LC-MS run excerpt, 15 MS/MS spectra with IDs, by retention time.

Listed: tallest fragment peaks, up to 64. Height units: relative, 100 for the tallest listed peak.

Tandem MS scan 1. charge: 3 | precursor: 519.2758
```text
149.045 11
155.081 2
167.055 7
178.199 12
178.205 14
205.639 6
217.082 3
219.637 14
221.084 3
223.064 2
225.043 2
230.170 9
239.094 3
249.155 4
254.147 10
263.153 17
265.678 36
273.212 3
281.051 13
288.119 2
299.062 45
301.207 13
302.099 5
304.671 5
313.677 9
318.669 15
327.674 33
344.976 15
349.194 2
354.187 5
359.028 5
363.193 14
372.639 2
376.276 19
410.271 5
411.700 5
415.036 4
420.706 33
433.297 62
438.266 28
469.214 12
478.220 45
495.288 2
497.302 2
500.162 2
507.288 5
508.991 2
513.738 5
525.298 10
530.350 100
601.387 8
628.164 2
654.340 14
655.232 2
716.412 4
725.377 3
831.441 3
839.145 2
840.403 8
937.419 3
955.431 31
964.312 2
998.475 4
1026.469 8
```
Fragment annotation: 376.276 y1; 433.297 y2; 530.350 y3; 265.678 y3++; 601.387 y4; 716.412 y5; 831.441 y6; 301.207 b1; 438.266 b2; 219.637 b2++; 525.298 b3; 263.153 b3++; 654.340 b4; 327.674 b4++; 725.377 b5; 363.193 b5++; 840.403 b6; 420.706 b6++; 955.431 b7; 478.220 b7++; 1026.469 b8; 513.738 b8++; 507.288 b3-H2O; 254.147 b3-H2O++; 318.669 b4-H2O++; 354.187 b5-H2O++; 411.700 b6-H2O++; 937.419 b7-H2O; 469.214 b7-H2O++; 273.212 a1; 410.271 a2; 497.302 a3; 998.475 a8; 155.081 internal PG; 217.082 internal SE; 288.119 internal SEA; 302.099 internal ADD; 230.170 intact tag
Suggested sequence: [+229.1629]-AHSEADDAPGK[+229.1629]
Estimated confidence: 0.99
Modifications: a TMT 6/10/11-plex tag on the N-terminus and a TMT 6/10/11-plex tag on K11
Formula: C60[13C]8H108N16[15N]2O23
From protein: EGF domain-specific O-linked N-acetylglucosamine transferase (Eogt, Q8BYW9)

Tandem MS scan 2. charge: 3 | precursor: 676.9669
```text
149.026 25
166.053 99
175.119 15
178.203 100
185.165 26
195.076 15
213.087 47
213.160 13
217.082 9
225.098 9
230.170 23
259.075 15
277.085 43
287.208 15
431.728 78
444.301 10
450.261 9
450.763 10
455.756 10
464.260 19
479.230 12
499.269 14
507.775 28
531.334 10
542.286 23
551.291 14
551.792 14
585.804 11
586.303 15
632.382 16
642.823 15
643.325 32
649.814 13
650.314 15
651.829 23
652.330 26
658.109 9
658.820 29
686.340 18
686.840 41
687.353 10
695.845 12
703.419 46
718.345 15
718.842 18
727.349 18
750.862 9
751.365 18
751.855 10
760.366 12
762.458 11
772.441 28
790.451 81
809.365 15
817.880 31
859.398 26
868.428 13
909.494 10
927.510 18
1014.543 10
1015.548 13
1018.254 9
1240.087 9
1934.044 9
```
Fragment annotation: 166.053 y1; 444.301 b2; 531.334 b3; 632.382 b4; 703.419 b5; 790.451 b6; 927.510 b7; 464.260 b7++; 1014.543 b8; 507.775 b8++; 551.291 b9++; 651.829 b11++; 277.085 y2-H2O; 772.441 b6-H2O; 909.494 b7-H2O; 542.286 b9-H2O++; 585.804 b10-H2O++; 642.823 b11-H2O++; 686.340 b12-H2O++; 750.862 b13-H2O++; 762.458 a6; 217.082 internal SE; 225.098 internal SH; 230.170 intact tag; 551.792 b9++ isotope; 586.303 b10-H2O++ isotope; 652.330 b11++ isotope
Suggested sequence: [+229.1629]-TLSTASHSSSNSEDTEM[+15.9949]
Estimated confidence: 0.99
Modifications: a TMT 6/10/11-plex tag on the N-terminus and oxidation on M17
Formula: C76[13C]4H130N21[15N]O37S
From protein: Na(+)/H(+) exchange regulatory cofactor NHE-RF3 (Pdzk1, Q9JIL4)

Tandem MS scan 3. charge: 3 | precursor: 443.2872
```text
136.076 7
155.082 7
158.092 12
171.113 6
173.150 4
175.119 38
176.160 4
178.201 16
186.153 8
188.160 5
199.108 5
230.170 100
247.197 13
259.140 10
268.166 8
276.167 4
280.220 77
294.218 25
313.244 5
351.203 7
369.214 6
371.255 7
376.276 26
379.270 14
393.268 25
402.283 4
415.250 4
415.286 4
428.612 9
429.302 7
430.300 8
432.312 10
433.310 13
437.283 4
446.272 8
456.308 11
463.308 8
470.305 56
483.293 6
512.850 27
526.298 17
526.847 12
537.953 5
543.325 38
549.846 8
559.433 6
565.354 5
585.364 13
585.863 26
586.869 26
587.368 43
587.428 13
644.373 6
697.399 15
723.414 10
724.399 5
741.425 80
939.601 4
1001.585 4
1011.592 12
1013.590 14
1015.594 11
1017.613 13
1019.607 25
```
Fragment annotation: 175.119 y1; 276.167 y2; 446.272 y4; 543.325 y5; 644.373 y6; 741.425 y7; 587.428 b1; 294.218 b1++; 393.268 b3++; 939.601 b5; 470.305 b5++; 526.847 b6++; 158.092 y1-NH3; 259.140 y2-NH3; 526.298 y5-NH3; 723.414 y7-H2O; 724.399 y7-NH3; 559.433 a1; 437.283 precursor-H2O+++; 268.166 internal PGL; 369.214 internal TPGL; 230.170 intact tag
Suggested sequence: [+229.1629]-K[+229.1629]PTPGLTR
Estimated confidence: 0.99
Modifications: a TMT 6/10/11-plex tag on the N-terminus and a TMT 6/10/11-plex tag on K1
Formula: C54[13C]8H108N14[15N]2O15
From protein: SH3 domain-containing protein 19 (Sh3d19, Q91X43)

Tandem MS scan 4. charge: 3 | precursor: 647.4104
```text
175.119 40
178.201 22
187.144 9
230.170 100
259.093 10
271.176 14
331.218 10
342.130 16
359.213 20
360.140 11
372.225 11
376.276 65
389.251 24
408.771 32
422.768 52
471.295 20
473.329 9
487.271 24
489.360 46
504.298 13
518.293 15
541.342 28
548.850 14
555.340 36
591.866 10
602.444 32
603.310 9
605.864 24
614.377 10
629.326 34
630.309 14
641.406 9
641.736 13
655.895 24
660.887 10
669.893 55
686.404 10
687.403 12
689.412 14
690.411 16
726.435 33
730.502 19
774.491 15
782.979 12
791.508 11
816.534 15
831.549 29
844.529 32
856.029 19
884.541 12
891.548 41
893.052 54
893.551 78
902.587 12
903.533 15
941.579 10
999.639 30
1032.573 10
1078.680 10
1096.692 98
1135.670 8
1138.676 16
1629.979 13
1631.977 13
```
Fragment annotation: 376.276 y1; 489.360 y2; 602.444 y3; 730.502 y4; 831.549 y5; 902.587 y6; 999.639 y7; 1096.692 y8; 548.850 y8++; 791.508 y10++; 359.213 b1; 487.271 b2; 844.529 b3; 422.768 b3++; 941.579 b4; 471.295 b4++; 555.340 b6++; 605.864 b7++; 669.893 b8++; 726.435 b9++; 782.979 b10++; 1078.680 y8-H2O; 660.887 b8-H2O++; 331.218 a1; 816.534 a3; 641.406 precursor-H2O+++; 641.736 precursor-NH3+++; 230.170 intact tag
Suggested sequence: [+229.1629]-EQK[+229.1629]PPATQLLK[+229.1629]
Estimated confidence: 0.99
Modifications: a TMT 6/10/11-plex tag on the N-terminus, a TMT 6/10/11-plex tag on K3 and a TMT 6/10/11-plex tag on K11
Formula: C80[13C]12H157N18[15N]3O23
From protein: Cysteine--tRNA ligase, cytoplasmic (Cars1, Q9ER72)

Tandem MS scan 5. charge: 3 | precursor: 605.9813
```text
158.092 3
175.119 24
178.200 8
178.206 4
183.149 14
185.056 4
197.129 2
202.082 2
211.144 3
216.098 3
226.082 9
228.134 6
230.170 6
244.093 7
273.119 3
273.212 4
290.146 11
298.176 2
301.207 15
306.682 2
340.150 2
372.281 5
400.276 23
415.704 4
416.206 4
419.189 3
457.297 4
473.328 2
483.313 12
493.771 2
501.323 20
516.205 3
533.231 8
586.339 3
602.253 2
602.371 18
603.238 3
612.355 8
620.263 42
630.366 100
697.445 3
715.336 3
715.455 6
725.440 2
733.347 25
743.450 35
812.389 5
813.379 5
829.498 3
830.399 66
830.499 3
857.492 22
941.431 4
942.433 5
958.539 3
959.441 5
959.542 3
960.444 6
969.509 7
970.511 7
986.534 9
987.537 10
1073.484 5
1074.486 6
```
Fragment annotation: 175.119 y1; 290.146 y2; 419.189 y3; 533.231 y4; 620.263 y5; 733.347 y6; 830.399 y7; 415.704 y7++; 959.441 y8; 1073.484 y9; 301.207 b1; 400.276 b2; 501.323 b3; 630.366 b4; 743.450 b5; 857.492 b6; 986.534 b7; 158.092 y1-NH3; 273.119 y2-NH3; 516.205 y4-NH3; 602.253 y5-H2O; 603.238 y5-NH3; 715.336 y6-H2O; 812.389 y7-H2O; 813.379 y7-NH3; 941.431 y8-H2O; 483.313 b3-H2O; 612.355 b4-H2O; 725.440 b5-H2O; 969.509 b7-NH3; 273.212 a1; 372.281 a2; 473.328 a3; 602.371 a4; 715.455 a5; 829.498 a6; 958.539 a7; 183.149 internal PL-CO; 202.082 internal SN; 211.144 internal PL; 216.098 internal NE-CO; 226.082 internal NE-H2O; 228.134 internal LN; 244.093 internal NE; 298.176 internal PLS; 230.170 intact tag; 959.542 a7 isotope; 970.511 b7-NH3 isotope; 987.537 b7 isotope; 1074.486 y9 isotope
Suggested sequence: [+229.1629]-AVTELNEPLSNEDR
Estimated confidence: 0.99
Modifications: a TMT 6/10/11-plex tag on the N-terminus
Formula: C73[13C]4H127N20[15N]O29
From protein: 14-3-3 protein eta (Ywhah, P68510)

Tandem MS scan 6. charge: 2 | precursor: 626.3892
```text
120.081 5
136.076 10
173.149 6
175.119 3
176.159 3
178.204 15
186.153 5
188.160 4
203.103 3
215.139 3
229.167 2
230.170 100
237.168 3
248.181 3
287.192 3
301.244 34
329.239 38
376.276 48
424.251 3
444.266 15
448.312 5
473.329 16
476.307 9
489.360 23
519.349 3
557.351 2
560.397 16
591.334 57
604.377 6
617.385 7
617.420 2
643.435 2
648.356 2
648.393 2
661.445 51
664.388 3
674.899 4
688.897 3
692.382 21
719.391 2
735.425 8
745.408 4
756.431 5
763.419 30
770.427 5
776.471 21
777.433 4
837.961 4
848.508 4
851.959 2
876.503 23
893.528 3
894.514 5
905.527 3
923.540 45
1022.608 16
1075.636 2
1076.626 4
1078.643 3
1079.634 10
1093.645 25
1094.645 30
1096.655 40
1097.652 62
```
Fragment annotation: 376.276 y1; 489.360 y2; 560.397 y3; 661.445 y4; 776.471 y5; 923.540 y6; 329.239 b1; 476.307 b2; 591.334 b3; 692.382 b4; 763.419 b5; 876.503 b6; 643.435 y4-H2O; 905.527 y6-H2O; 745.408 b5-H2O; 301.244 a1; 448.312 a2; 664.388 a4; 735.425 a5; 848.508 a6; 617.385 precursor-H2O++; 120.081 imm(F); 230.170 intact tag
Suggested sequence: [+229.1629]-VFDTALK[+229.1629]
Estimated confidence: 0.99
Modifications: a TMT 6/10/11-plex tag on the N-terminus and a TMT 6/10/11-plex tag on K7
Formula: C53[13C]8H100N10[15N]2O15
From protein: Interferon-activable protein 204 (Ifi204, P0DOV2)

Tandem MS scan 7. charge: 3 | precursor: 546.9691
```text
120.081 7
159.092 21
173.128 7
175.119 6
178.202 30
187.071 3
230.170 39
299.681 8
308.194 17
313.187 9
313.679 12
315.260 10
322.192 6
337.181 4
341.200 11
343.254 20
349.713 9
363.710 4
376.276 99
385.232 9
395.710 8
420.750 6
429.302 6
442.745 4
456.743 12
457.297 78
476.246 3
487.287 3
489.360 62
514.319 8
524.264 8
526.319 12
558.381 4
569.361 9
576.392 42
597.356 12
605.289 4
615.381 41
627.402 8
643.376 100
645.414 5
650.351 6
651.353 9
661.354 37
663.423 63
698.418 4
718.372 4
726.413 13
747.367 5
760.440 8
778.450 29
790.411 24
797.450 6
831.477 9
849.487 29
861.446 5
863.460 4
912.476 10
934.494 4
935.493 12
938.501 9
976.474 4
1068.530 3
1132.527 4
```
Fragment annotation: 376.276 y1; 489.360 y2; 576.392 y3; 663.423 y4; 778.450 y5; 849.487 y6; 343.254 b1; 457.297 b2; 643.376 b3; 790.411 b4; 861.446 b5; 976.474 b6; 558.381 y3-H2O; 645.414 y4-H2O; 760.440 y5-H2O; 831.477 y6-H2O; 726.413 b4-CH4SO; 797.450 b5-CH4SO; 912.476 b6-CH4SO; 1132.527 b8-H2O; 315.260 a1; 429.302 a2; 615.381 a3; 187.071 internal AD; 159.092 imm(W); 230.170 intact tag
Suggested sequence: [+229.1629]-INWM[+15.9949]ADSSLK[+229.1629]
Estimated confidence: 0.99
Modifications: a TMT 6/10/11-plex tag on the N-terminus, oxidation on M4 and a TMT 6/10/11-plex tag on K10
Formula: C67[13C]8H121N15[15N]2O21S
From protein: Malonyl-CoA decarboxylase, mitochondrial (Mlycd, Q99J39)

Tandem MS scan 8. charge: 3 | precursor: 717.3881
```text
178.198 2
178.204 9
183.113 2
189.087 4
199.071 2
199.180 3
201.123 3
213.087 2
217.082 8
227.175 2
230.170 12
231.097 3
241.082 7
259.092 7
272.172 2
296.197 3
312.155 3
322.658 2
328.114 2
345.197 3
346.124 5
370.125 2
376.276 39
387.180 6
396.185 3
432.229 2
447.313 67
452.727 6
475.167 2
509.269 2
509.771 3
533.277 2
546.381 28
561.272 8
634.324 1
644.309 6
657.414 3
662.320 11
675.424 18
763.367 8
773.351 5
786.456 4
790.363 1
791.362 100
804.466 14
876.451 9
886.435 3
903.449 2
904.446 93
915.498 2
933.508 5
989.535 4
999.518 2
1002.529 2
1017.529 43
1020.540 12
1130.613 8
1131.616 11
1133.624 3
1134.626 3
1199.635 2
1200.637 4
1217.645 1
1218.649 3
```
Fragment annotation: 376.276 y1; 447.313 y2; 546.381 y3; 675.424 y4; 804.466 y5; 933.508 y6; 1020.540 y7; 1133.624 y8; 345.197 b1; 432.229 b2; 561.272 b3; 662.320 b4; 791.362 b5; 904.446 b6; 1017.529 b7; 1130.613 b8; 1217.645 b9; 657.414 y4-H2O; 786.456 y5-H2O; 915.498 y6-H2O; 1002.529 y7-H2O; 644.309 b4-H2O; 773.351 b5-H2O; 886.435 b6-H2O; 999.518 b7-H2O; 1199.635 b9-H2O; 533.277 a3; 634.324 a4; 763.367 a5; 876.451 a6; 989.535 a7; 183.113 internal LS-H2O; 189.087 internal SE-CO; 199.071 internal SE-H2O; 199.180 internal LL-CO; 201.123 internal LS; 213.087 internal ET-H2O; 217.082 internal SE; 227.175 internal LL; 231.097 internal ET; 241.082 internal EE-H2O; 259.092 internal EE; 328.114 internal SEE-H2O; 346.124 internal SEE; 475.167 internal SEEE; 230.170 intact tag; 1131.616 b8 isotope; 1134.626 y8 isotope
Suggested sequence: [+229.1629]-DSETELLLSEEEVAK[+229.1629]
Estimated confidence: 0.99
Modifications: a TMT 6/10/11-plex tag on the N-terminus and a TMT 6/10/11-plex tag on K15
Formula: C87[13C]8H158N18[15N]2O35
From protein: Phosphopantothenate--cysteine ligase (Ppcs, Q8VDG5)

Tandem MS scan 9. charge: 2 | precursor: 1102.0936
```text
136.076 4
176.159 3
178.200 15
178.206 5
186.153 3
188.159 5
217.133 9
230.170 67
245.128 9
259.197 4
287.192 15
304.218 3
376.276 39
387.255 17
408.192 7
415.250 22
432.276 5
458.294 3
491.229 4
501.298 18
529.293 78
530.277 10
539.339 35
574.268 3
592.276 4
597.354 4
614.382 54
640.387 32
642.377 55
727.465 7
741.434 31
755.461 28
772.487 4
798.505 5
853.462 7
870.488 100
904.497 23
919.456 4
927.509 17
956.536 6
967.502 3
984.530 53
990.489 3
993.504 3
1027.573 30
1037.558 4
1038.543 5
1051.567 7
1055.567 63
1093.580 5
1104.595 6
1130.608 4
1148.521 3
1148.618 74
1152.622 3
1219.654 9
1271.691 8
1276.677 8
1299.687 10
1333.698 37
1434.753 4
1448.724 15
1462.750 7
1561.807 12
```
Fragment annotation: 376.276 y1; 539.339 y2; 640.387 y3; 741.434 y4; 904.497 y5; 1051.567 y6; 1148.618 y7; 1219.654 y8; 1276.677 y9; 1333.698 y10; 1448.724 y11; 1561.807 y12; 287.192 b1; 415.250 b2; 529.293 b3; 642.377 b4; 755.461 b5; 870.488 b6; 927.509 b7; 984.530 b8; 1055.567 b9; 1152.622 b10; 1299.687 b11; 1462.750 b12; 1130.608 y7-H2O; 853.462 b6-NH3; 967.502 b8-NH3; 1037.558 b9-H2O; 1038.543 b9-NH3; 259.197 a1; 387.255 a2; 501.298 a3; 614.382 a4; 727.465 a5; 956.536 a8; 1027.573 a9; 1271.691 a11; 1434.753 a12; 1093.580 precursor-NH3++; 217.133 internal PF-CO; 245.128 internal PF; 408.192 internal PFY; 136.076 imm(Y); 230.170 intact tag
Suggested sequence: [+229.1629]-GQNILDGGAPFYTTYK[+229.1629]
Estimated confidence: 0.99
Modifications: a TMT 6/10/11-plex tag on the N-terminus and a TMT 6/10/11-plex tag on K16
Formula: C96[13C]8H157N21[15N]2O29
From protein: Alpha-methylacyl-CoA racemase (Amacr, O09174)

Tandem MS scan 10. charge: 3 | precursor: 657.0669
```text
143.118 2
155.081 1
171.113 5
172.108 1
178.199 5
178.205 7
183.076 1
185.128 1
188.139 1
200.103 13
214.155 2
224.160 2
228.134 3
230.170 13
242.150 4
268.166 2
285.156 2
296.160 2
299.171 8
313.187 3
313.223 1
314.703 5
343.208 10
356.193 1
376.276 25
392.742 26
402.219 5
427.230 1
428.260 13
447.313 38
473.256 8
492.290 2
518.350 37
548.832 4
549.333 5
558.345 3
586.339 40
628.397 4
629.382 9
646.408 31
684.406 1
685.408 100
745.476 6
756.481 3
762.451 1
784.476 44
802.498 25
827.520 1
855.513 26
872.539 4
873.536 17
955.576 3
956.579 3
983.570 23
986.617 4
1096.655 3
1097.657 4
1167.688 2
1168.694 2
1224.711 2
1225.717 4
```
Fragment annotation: 376.276 y1; 447.313 y2; 224.160 y2++; 518.350 y3; 646.408 y4; 745.476 y5; 802.498 y6; 873.536 y7; 986.617 y8; 402.219 b2; 473.256 b3; 586.339 b4; 685.408 b5; 784.476 b6; 855.513 b7; 983.570 b8; 1096.655 b9; 1167.688 b10; 1224.711 b11; 628.397 y4-H2O; 629.382 y4-NH3; 1097.657 y9-NH3; 549.333 y9-NH3++; 1168.694 y10-NH3; 558.345 a4; 756.481 a6; 827.520 a7; 955.576 a8; 143.118 internal VA-CO; 171.113 internal VA; 172.108 internal AQ-CO; 185.128 internal AL; 200.103 internal AQ; 214.155 internal QL-CO; 228.134 internal VQ; 242.150 internal QL; 285.156 internal GVQ; 299.171 internal VAQ; 313.187 internal AQL; 356.193 internal AGVQ; 230.170 intact tag; 956.579 a8 isotope
Suggested sequence: [+229.1629]-GDALVVAQLAGVQAAK[+229.1629]
Estimated confidence: 0.99
Modifications: a TMT 6/10/11-plex tag on the N-terminus and a TMT 6/10/11-plex tag on K16
Formula: C82[13C]8H155N21[15N]2O25
From protein: Molybdenum cofactor biosynthesis protein 1 (Mocs1, Q5RKZ7)

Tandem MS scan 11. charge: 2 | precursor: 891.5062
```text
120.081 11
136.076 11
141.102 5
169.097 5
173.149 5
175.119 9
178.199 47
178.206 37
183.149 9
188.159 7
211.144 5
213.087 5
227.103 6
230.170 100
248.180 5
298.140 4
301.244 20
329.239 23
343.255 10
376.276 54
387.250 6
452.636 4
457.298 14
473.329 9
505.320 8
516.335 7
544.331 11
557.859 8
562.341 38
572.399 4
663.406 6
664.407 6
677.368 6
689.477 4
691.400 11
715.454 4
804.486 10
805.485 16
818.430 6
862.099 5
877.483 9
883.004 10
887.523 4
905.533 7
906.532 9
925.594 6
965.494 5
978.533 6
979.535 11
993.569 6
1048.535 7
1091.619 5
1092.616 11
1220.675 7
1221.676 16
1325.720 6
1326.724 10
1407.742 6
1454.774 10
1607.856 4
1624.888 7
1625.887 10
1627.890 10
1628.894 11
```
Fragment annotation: 376.276 y1; 505.320 y2; 562.341 y3; 677.368 y4; 877.483 y6; 978.533 y7; 1091.619 y8; 1325.720 y10; 329.239 b1; 457.298 b2; 544.331 b3; 691.400 b4; 804.486 b5; 905.533 b6; 1220.675 b9; 887.523 b6-H2O; 301.244 a1; 516.335 a3; 663.406 a4; 120.081 imm(F); 230.170 intact tag
Suggested sequence: [+229.1629]-VQSFLTSLDGEK[+229.1629]
Estimated confidence: 0.99
Modifications: a TMT 6/10/11-plex tag on the N-terminus and a TMT 6/10/11-plex tag on K12
Formula: C74[13C]8H134N16[15N]2O25
From protein: Protein Noxp20 (Fam114a1, Q9D281)

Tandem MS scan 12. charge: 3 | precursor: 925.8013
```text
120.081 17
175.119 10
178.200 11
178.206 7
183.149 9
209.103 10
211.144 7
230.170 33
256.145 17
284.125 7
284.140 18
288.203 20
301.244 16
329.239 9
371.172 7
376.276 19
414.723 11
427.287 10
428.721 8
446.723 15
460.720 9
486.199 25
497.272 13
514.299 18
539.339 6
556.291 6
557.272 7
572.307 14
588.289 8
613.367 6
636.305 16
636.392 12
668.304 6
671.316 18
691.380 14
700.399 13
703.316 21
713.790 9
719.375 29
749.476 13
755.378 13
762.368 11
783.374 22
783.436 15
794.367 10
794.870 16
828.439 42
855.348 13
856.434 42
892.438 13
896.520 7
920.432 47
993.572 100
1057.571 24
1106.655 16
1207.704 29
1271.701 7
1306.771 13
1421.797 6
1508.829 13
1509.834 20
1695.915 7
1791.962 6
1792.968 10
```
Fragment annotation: 175.119 y1; 288.203 y2; 514.299 y4; 613.367 y5; 700.399 y6; 1057.571 y9; 1271.701 y11; 329.239 b1; 636.305 b3; 783.374 b4; 920.432 b5; 460.720 b5++; 703.316 b9++; 497.272 y4-NH3; 783.436 y7-CH4SO; 896.520 y8-CH4SO; 993.572 y9-CH4SO; 1106.655 y10-CH4SO; 1207.704 y11-CH4SO; 1306.771 y12-CH4SO; 1421.797 y13-CH4SO; 1508.829 y14-CH4SO; 1791.962 y16-CH4SO; 572.307 b3-CH4SO; 719.375 b4-CH4SO; 856.434 b5-CH4SO; 794.367 b11-H2O++; 301.244 a1; 755.378 a4; 892.438 a5; 371.172 internal PWS; 486.199 internal PWSD; 120.081 imm(F); 230.170 intact tag; 794.870 b11-H2O++ isotope; 1509.834 y14-CH4SO isotope; 1792.968 y16-CH4SO isotope
Suggested sequence: [+229.1629]-VM[+15.9949]C[+57.0215]FHPWSDVTLPLM[+15.9949]SVPEIR
Estimated confidence: 0.99
Modifications: a TMT 6/10/11-plex tag on the N-terminus, oxidation on M2, carbamidomethylation on C3 and oxidation on M15
Formula: C122[13C]4H196N29[15N]O34S3
From protein: Galactose-1-phosphate uridylyltransferase (Galt, Q03249)

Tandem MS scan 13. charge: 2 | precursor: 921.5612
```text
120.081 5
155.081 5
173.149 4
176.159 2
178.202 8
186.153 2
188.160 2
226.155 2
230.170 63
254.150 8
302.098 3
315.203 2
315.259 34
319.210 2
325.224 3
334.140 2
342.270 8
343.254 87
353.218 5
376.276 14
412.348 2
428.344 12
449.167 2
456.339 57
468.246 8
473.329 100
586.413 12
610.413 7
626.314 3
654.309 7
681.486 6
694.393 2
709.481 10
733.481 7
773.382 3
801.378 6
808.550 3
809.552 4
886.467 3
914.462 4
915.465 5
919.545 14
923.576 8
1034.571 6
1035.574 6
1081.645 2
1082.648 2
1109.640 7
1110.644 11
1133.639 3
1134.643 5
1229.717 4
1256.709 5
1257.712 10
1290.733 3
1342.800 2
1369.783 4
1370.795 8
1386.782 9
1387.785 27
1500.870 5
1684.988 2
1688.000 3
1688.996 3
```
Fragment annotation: 376.276 y1; 473.329 y2; 586.413 y3; 733.481 y4; 919.545 y6; 1034.571 y7; 1133.639 y8; 1386.782 y11; 343.254 b1; 456.339 b2; 610.413 b4; 709.481 b5; 808.550 b6; 923.576 b7; 1109.640 b9; 1256.709 b10; 1369.783 b11; 315.259 a1; 428.344 a2; 681.486 a5; 1081.645 a9; 155.081 internal PG; 254.150 internal PGV; 302.098 internal DGE; 334.140 internal GEF; 353.218 internal PGVV; 449.167 internal DGEF; 468.246 internal PGVVD; 120.081 imm(F); 230.170 intact tag; 1035.574 y7 isotope; 1082.648 a9 isotope
Suggested sequence: [+229.1629]-IIPGVVDGEFLPK[+229.1629]
Estimated confidence: 0.99
Modifications: a TMT 6/10/11-plex tag on the N-terminus and a TMT 6/10/11-plex tag on K13
Formula: C82[13C]8H146N16[15N]2O22
From protein: Pyrethroid hydrolase Ces2e (Ces2e, Q8BK48)

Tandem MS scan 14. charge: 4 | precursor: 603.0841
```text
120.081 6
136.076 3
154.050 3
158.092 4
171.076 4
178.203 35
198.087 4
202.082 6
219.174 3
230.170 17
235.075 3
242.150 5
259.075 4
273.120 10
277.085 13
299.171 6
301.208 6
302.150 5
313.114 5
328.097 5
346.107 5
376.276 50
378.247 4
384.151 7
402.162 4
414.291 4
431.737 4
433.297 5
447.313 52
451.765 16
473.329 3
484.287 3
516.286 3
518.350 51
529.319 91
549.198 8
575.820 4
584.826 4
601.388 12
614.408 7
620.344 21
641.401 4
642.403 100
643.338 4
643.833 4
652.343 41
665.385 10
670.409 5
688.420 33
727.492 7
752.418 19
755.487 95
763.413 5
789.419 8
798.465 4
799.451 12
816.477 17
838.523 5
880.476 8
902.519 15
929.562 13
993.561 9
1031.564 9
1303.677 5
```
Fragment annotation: 376.276 y1; 447.313 y2; 518.350 y3; 665.385 y4; 752.418 y5; 880.476 y6; 993.561 y7; 301.208 b1; 414.291 b2; 529.319 b3; 642.403 b4; 755.487 b5; 902.519 b6; 1031.564 b7; 1303.677 b10; 601.388 y4-CH4SO; 688.420 y5-CH4SO; 816.477 y6-CH4SO; 431.737 y6-H2O++; 929.562 y7-CH4SO; 838.523 b6-CH4SO; 614.408 a4; 727.492 a5; 202.082 internal SN; 235.075 internal SM[+15.9949]; 242.150 internal IQ; 259.075 internal M[+15.9949]E-H2O; 273.120 internal SNA; 277.085 internal M[+15.9949]E; 299.171 internal NAI; 402.162 internal ESNA; 230.170 intact tag
Suggested sequence: [+229.1629]-ALDLLM[+15.9949]ESNAIIQSM[+15.9949]AAK[+229.1629]
Estimated confidence: 0.99
Modifications: a TMT 6/10/11-plex tag on the N-terminus, oxidation on M6, oxidation on M15 and a TMT 6/10/11-plex tag on K18
Formula: C98[13C]8H183N23[15N]2O33S2
From protein: 2-amino-3-ketobutyrate coenzyme A ligase, mitochondrial (Gcat, O88986)

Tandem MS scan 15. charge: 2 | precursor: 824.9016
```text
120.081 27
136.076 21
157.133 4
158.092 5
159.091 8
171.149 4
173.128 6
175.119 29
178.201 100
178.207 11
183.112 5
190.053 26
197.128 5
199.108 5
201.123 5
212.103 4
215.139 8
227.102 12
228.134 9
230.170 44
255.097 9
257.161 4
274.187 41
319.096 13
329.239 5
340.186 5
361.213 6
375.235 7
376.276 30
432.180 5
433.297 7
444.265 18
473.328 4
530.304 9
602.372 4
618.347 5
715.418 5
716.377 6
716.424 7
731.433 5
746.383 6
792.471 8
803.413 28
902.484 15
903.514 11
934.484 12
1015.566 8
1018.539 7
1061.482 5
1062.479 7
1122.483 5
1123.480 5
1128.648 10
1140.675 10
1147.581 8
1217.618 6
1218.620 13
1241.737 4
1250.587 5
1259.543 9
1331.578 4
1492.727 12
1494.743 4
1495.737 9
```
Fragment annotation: 175.119 y1; 375.235 y3; 716.424 y6; 1217.618 y10; 190.053 b1; 319.096 b2; 432.180 b3; 158.092 y1-NH3; 255.097 b2-CH4SO; 159.091 imm(W)
Suggested sequence: [+42.0106]-M[+15.9949]ELAEDWLVESLR
Estimated confidence: 0.90
Modifications: acetylation on the N-terminus and oxidation on M1
Formula: C72H113N17O25S
From protein: Integrator complex assembly factor WDR73 (Wdr73, Q9CWR1)

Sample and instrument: Sample origin: Mus musculus. Sample conditions: run type: fraction series; material: liver; genotype: Hlcs floxed; time: 24 h fasted; tmt mix: eGFP-injected control and iCre-injected Hlcs liver knockout; fraction: 10. Digest: trypsin. Mass spectrometer Orbitrap Fusion Lumos, fragmentation HCD.